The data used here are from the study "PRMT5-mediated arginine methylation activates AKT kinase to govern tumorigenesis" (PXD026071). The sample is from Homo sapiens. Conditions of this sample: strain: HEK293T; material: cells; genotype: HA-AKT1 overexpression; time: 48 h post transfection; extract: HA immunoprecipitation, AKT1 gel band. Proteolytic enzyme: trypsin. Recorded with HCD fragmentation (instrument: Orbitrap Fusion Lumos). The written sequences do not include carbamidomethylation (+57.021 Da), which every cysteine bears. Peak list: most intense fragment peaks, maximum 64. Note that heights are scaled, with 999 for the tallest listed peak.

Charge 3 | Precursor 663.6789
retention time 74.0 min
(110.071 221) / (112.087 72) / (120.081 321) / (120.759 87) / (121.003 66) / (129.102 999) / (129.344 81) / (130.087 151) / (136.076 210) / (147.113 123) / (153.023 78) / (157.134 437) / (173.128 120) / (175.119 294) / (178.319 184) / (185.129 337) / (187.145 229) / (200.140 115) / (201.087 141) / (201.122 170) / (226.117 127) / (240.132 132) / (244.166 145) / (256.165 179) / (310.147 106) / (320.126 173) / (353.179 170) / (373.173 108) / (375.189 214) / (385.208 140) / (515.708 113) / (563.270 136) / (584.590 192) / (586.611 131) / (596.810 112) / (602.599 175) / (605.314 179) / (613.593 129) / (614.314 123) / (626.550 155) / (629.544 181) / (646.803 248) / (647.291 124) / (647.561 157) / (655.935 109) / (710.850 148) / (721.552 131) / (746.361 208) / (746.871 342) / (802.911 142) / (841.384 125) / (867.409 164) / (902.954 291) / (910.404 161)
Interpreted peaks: 175.119 y1, 375.189 y6++, 646.803 y11++, 710.850 y12++, 746.361 y13++, 802.911 y14++, 902.954 y16++, 185.129 b2, 256.165 b3, 385.208 b4, 157.134 a2, 112.087 immonium R-NH3
Hits: {"ALAEIAKAELDDTP(ox)M(ox)RGR": "35%", "anything else": "65%"}